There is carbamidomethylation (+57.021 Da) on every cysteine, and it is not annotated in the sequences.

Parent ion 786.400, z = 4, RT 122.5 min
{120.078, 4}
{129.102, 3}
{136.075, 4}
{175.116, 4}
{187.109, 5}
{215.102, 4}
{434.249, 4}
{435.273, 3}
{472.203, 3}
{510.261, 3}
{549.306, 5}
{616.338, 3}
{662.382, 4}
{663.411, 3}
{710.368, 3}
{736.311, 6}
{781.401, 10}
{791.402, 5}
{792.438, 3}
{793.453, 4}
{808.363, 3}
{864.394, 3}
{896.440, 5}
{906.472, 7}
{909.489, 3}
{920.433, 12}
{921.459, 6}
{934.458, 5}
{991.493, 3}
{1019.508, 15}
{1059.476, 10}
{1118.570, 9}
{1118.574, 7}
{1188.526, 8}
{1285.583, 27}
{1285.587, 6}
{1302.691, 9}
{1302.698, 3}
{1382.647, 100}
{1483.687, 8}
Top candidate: ALKSDFEEVVLALLMTPPEYDAFEMKR 99%
Modified residues: none
Explained intensity: 67%
Bonds covered: 17 of 26
Neutral mass: 3141.571 Da
Order not fixed by the main ion series: A1-E7, L14-M15, F23-E24, M25-K26
Annotation:
175.116,y1
434.249,y3
710.368,y5
781.401,y6
896.440,y7
1059.476,y8
1188.526,y9
1285.587,y10
1382.647,y11
1483.687,y12
864.394,y14^2
791.402,b7
920.433,b8
1019.508,b9
510.261,b9^2
1118.574,b10
616.338,b11^2
1302.691,b12
120.078,immonium F
136.075,immonium Y

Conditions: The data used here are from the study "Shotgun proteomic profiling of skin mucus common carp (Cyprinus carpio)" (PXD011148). Taxon: Cyprinus carpio. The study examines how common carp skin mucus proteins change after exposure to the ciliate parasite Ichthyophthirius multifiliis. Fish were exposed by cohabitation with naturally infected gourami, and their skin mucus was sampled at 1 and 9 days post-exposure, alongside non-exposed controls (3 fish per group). Recorded for this sample: material: skin mucus; treatment: non-exposed control; group: non-exposed control. The peptides come from proteins digested with trypsin. The measurements were made on TripleTOF 5600.